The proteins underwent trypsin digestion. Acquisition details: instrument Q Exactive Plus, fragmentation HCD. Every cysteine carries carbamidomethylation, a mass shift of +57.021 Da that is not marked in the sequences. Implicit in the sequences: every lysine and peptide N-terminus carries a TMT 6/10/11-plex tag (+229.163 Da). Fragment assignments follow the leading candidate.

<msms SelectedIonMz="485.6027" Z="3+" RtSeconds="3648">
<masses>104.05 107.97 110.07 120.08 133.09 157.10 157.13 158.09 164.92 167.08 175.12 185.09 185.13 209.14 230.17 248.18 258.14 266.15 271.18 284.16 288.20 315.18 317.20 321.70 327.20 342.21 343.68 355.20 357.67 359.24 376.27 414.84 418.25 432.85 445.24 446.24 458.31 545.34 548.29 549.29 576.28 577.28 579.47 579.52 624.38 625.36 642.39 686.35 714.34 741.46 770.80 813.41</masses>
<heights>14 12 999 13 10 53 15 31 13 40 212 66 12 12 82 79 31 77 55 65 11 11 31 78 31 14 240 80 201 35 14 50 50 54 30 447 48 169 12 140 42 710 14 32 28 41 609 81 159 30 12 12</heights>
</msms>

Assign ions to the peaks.
175.12 (y1+ +R), 288.20 (y2+ +L), 359.24 (y3+ +A), 458.31 (y4+ +V), 545.34 (y5+ +S), 642.39 (y6+ +P), 321.70 (y6++), 741.46 (y7+ +V), 317.20 (b1+ +S), 446.24 (b2+ +E), 577.28 (b3+ +M), 714.34 (b4+ +H), 357.67 (b4++), 813.41 (b5+ +V), 158.09 (y1-NH3+), 271.18 (y2-NH3+), 342.21 (y3-NH3+), 624.38 (y6-H2O+), 625.36 (y6-NH3+), 418.25 (a2+), 549.29 (a3+), 686.35 (a4+), 157.10 (int PS-CO), 157.13 (int AL-CO), 167.08 (int PS-H2O), 185.09 (int PS), 185.13 (int AL), 258.14 (int SVA), 266.15 (int VPS-H2O), 284.16 (int VPS), 355.20 (int PSVA), 104.05 (immonium M), 110.07 (immonium H), 230.17 (whole tag)

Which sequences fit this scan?
SEMHVPSVALR
ID confidence: 0.99

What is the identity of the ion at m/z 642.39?
At m/z 642.39 the ion is y6+, which denotes the last 6 residues (PSVALR), charge 1+.

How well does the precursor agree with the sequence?
Calculated m/z: 485.6044; error: -3.5 ppm.